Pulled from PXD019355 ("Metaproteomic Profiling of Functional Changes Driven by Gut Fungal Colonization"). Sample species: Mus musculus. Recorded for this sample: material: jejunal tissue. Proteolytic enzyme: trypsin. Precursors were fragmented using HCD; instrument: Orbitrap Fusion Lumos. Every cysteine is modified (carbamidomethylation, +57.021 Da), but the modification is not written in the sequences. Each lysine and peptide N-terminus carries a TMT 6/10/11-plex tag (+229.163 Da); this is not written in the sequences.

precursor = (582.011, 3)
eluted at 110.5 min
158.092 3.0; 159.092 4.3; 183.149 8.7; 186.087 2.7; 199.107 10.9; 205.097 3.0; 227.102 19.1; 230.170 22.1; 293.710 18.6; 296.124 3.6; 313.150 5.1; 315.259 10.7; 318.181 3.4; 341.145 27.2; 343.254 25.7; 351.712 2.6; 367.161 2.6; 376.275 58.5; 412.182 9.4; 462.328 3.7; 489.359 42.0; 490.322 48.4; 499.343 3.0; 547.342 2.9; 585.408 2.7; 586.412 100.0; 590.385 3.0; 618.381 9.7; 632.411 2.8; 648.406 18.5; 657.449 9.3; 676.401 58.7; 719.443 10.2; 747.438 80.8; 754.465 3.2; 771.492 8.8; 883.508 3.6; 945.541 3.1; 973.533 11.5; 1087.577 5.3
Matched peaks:
| m/z | ion |
|---|---|
| 376.275 | y1+ |
| 489.359 | y2+ |
| 586.412 | y3+ |
| 293.710 | y3++ |
| 657.449 | y4+ |
| 771.492 | y5+ |
| 343.254 | b1+ |
| 490.322 | b2+ |
| 676.401 | b3+ |
| 747.438 | b4+ |
| 973.533 | b6+ |
| 1087.577 | b7+ |
| 754.465 | y5-NH3+ |
| 883.508 | y6-NH3+ |
| 315.259 | a1+ |
| 462.328 | a2+ |
| 648.406 | a3+ |
| 719.443 | a4+ |
| 945.541 | a6+ |
| 158.092 | internal-NA-CO |
| 186.087 | internal-NA |
| 199.107 | internal-PE-CO |
| 227.102 | internal-PE |
| 341.145 | internal-PEN |
| 412.182 | internal-APEN |
| 159.092 | imm W |
| 230.170 | whole tag |
Possible sequences:
  IFWAPENAPLK - near certain, 99%
Monoisotopic mass: 1743.0125 Da
Bonds covered: 9 of 10
Protein match: Cofilin-1 (Cfl1, P18760)
Protein positions: 102-112
Organism: Mus musculus
Observed mass: 1743.011 Da
Specificity: one end was not made by the enzyme
Stretches of unproven order: P5-E6